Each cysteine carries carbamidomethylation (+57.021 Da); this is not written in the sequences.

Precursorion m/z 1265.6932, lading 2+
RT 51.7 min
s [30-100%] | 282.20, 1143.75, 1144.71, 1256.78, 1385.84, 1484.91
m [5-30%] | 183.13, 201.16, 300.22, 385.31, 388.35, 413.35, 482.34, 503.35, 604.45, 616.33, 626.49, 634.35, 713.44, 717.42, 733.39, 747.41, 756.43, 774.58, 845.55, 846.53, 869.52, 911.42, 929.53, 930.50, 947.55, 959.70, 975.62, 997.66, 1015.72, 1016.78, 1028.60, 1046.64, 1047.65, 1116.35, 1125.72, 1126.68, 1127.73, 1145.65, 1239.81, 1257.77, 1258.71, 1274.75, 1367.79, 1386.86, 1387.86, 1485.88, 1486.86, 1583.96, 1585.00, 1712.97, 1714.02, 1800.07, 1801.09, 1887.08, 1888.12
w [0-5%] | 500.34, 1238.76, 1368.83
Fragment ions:
- 388.35: y_3
- 503.35: y_4
- 604.45: y_5
- 717.42: y_6
- 774.58: y_7
- 845.55: y_8
- 959.70: y_9
- 1143.75: y_11
- 1385.84: y_13
- 1484.91: y_14
- 1583.96: y_15
- 1712.97: y_16
- 1800.07: y_17
- 1887.08: y_18
- 1116.35: y_22++
- 201.16: b_2
- 300.22: b_3
- 413.35: b_4
- 500.34: b_5
- 947.55: b_10
- 1274.75: b_13
- 1125.72: y_11-H2O
- 1238.76: y_12-H2O
- 1239.81: y_12-NH3
- 1367.79: y_13-H2O
- 183.13: b_2-H2O
- 282.20: b_3-H2O
- 482.34: b_5-H2O
- 626.49: b_7-H2O
- 713.44: b_8-H2O
- 929.53: b_10-H2O
- 1127.73: b_12-H2O
- 385.31: a_4
- 616.33: a_7
- 1046.64: b_11 or y_10
- 1144.71: y_11 M+1
- 1386.86: y_13 M+1
- 1485.88: y_14 M+1
- 1585.00: y_15 M+1
- 1714.02: y_16 M+1
- 1801.09: y_17 M+1
- 1888.12: y_18 M+1
Peptide matches:
#1 VTVISGSSSEVVELPSNAGLTDLKK | 99%
Theoretical neutral mass: 2529.3538 Da
Mass error: +7.1 ppm
Bonds covered: 19 of 24
Protein: Putative enoyl-CoA reductase (ENCR, Q57ZC7)
Location: 3-27
Organism: Trypanosoma brucei
Neutral mass: 2529.372 Da

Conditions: The sample material stems from Trypanosoma brucei. Sample conditions: strain: procyclic form 29-13; material: mitochondrial extract; extract: streptavidin pulldown of biotinylated proteins; genotype: RESC6-TurboID, RESC14 RNAi. Cleavage enzyme: trypsin. Tandem mass spectra were obtained on Orbitrap Fusion Lumos by means of HCD fragmentation. The fragment scans are low resolution (about ±0.5 m/z).